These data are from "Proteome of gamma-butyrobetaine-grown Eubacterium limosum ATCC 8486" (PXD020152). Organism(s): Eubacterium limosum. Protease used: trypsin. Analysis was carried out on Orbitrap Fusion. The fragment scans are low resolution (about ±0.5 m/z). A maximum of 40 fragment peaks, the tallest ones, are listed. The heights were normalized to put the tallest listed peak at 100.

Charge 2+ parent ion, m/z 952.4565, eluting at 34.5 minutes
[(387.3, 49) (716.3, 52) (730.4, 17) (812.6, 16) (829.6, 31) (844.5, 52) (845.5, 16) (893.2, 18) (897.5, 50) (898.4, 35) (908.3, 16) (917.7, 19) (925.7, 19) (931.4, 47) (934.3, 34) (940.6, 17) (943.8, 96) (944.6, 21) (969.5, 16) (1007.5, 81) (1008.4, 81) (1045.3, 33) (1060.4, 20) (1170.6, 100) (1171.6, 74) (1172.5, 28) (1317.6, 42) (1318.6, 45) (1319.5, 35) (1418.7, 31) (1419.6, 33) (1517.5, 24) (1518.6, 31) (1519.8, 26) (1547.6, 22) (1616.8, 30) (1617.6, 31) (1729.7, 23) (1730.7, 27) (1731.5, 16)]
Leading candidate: DLQETFYYNDEVVLR
Assignment confidence: near certain, 99%
Mods: none
Chemical formula: C86H126N20O29
Mass error: -0.8 ppm
Bonds covered: 10 of 14
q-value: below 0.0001
Protein: Phenylalanine--tRNA ligase alpha subunit (pheS, A0AAC9W4K5)
Residues: 154-168
Interpreted peaks:
[(387.3, 49)[y3] (716.3, 52)[b6-H2O] (730.4, 17)[y6] (812.6, 16)[?] (829.6, 31)[?] (844.5, 52)[y7] (845.5, 16)[y7+i] (893.2, 18)[?] (897.5, 50)[b7] (898.4, 35)[b7+i] (908.3, 16)[?] (917.7, 19)[?] (925.7, 19)[?] (931.4, 47)[?] (934.3, 34)[?] (940.6, 17)[?] (943.8, 96)[prec-H2O(2+)] (944.6, 21)[?] (969.5, 16)[?] (1007.5, 81)[y8] (1008.4, 81)[?] (1045.3, 33)[?] (1060.4, 20)[b8] (1170.6, 100)[y9] (1171.6, 74)[y9+i] (1172.5, 28)[?] (1317.6, 42)[y10] (1318.6, 45)[?] (1319.5, 35)[?] (1418.7, 31)[y11] (1419.6, 33)[y11+i] (1517.5, 24)[b12] (1518.6, 31)[?] (1519.8, 26)[?] (1547.6, 22)[y12] (1616.8, 30)[b13] (1617.6, 31)[b13+i] (1729.7, 23)[b14] (1730.7, 27)[b14+i] (1731.5, 16)[?]]